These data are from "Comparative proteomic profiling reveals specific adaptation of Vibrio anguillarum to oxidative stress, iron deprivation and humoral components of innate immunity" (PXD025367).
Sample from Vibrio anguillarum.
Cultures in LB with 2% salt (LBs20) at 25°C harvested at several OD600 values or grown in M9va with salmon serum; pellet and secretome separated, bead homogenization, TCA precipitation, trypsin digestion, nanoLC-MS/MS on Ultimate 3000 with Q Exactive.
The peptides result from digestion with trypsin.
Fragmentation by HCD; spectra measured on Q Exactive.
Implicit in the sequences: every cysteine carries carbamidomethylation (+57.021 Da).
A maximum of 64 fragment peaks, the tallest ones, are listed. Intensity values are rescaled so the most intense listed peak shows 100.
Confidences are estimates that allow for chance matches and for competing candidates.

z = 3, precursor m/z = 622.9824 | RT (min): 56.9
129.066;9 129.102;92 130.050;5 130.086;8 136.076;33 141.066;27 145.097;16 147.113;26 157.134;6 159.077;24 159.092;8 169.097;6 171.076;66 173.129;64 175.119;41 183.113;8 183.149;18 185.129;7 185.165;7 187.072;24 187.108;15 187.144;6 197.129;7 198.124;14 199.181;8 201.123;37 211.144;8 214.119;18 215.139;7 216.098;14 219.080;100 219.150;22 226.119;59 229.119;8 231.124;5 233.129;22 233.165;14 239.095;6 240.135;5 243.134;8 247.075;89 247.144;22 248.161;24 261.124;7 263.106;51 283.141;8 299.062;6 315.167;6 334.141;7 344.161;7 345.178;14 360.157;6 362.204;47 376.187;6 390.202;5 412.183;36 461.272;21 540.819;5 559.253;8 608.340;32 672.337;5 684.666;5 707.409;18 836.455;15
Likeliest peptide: DMLPQGEFIEVFVNTK
Match confidence: 99%
Modifications: none
Precursor mass error: +1.1 ppm
Protein's organism: Vibrio anguillarum
Neutral mass: 1865.925 Da
Residues the ladder does not order: D1-M2, P4-I9
Identified fragments:
147.113 y(1)
248.161 y(2)
362.204 y(3)
461.272 y(4)
608.340 y(5)
707.409 y(6)
836.455 y(7)
247.075 b(2)
360.157 b(3)
129.102 y(1)-H2O
130.086 y(1)-NH3
345.178 y(3)-NH3
219.080 a(2)
283.141 PQG internal
315.167 VNT internal
334.141 GEF internal
376.187 EVF internal
390.202 EFI internal
412.183 PQGE internal
559.253 PQGEF internal
672.337 PQGEFI internal